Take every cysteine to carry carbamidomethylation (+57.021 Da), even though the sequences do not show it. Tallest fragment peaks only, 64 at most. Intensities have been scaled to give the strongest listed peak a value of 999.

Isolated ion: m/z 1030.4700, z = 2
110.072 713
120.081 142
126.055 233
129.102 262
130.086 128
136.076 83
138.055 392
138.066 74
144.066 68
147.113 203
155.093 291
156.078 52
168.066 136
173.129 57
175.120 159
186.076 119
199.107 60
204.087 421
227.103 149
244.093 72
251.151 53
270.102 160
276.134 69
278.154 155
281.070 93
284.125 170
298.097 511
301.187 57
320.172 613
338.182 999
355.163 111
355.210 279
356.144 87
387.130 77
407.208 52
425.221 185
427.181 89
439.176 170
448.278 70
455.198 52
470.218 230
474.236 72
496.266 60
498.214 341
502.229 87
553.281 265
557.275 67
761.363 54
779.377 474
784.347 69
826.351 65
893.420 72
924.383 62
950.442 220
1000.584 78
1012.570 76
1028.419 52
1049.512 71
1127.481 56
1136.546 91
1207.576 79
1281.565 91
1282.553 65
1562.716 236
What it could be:
  SIHCPEEASVGNPEGAFMK: near certain, 99%
Mass error: +5.6 ppm
Backbone bonds with an ion: 12 of 18
Protein match: Leucine-rich repeat-containing protein 37B (LRRC37B, Q96QE4)
Location: 744-762
Species: Homo sapiens
Observed mass: 2058.925 Da
Ion assignments:
110.072: imm. H
120.081: imm. F
129.102: y1-H2O
130.086: y1-NH3
147.113: y1
173.129: a2
199.107: int(PE-CO)
227.103: int(PE)
251.151: int(IH)
270.102: int(HC-CO)
276.134: int(GAF)
278.154: y2
284.125: int(PEG)
298.097: int(HC)
320.172: b3-H2O
338.182: b3
355.163: int(PEGA)
356.144: int(PEE)
425.221: y3
427.181: int(PEEA)
470.218: a4
498.214: b4
502.229: int(PEGAF)
553.281: y5
761.363: y7-H2O
779.377: y7
893.420: y8
924.383: b8
950.442: y9
1049.512: y10
1136.546: y11
1207.576: y12
1281.565: b12
1562.716: y15

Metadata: In terms of species, the sample is from Homo sapiens. Sample conditions: material: ejaculated spermatozoa. Fragmentation | HCD.